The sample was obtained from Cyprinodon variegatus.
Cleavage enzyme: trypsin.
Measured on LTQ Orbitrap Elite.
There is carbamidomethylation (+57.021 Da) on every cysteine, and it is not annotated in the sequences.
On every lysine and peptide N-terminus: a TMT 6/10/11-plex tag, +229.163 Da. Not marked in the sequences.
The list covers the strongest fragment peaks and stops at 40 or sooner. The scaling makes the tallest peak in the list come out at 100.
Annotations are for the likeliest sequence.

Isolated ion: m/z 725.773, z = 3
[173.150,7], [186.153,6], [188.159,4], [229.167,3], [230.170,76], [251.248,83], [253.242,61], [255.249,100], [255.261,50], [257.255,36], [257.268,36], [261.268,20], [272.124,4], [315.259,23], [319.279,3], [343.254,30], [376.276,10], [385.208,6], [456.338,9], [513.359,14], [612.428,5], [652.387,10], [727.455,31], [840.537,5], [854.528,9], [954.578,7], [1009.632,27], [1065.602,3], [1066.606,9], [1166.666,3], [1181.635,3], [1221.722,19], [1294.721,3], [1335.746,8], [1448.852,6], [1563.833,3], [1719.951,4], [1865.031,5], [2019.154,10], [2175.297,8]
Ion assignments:
| m/z | ion |
|---|---|
| 230.170 | tag ion |
| 727.455 | b5 |
| 343.254 | b1 |
| 315.259 | a1 |
| 1221.722 | y6 |
| 513.359 | b3 |
| 652.387 | y3 |
| 376.276 | y1 |
| 456.338 | b2 |
| 2175.297 | precursor |
| 954.578 | b7 |
| 385.208 | int. IGVD |
| 1448.852 | y8 |
| 612.428 | b4 |
| 840.537 | b6 |
| 272.124 | int. GVD |
| 1166.666 | b9 |
Likeliest peptide: IIGVDINPDKFEK
Assignment confidence: 0.99
Calculated monoisotopic mass: 2174.2919 Da | Species: Cyprinodon variegatus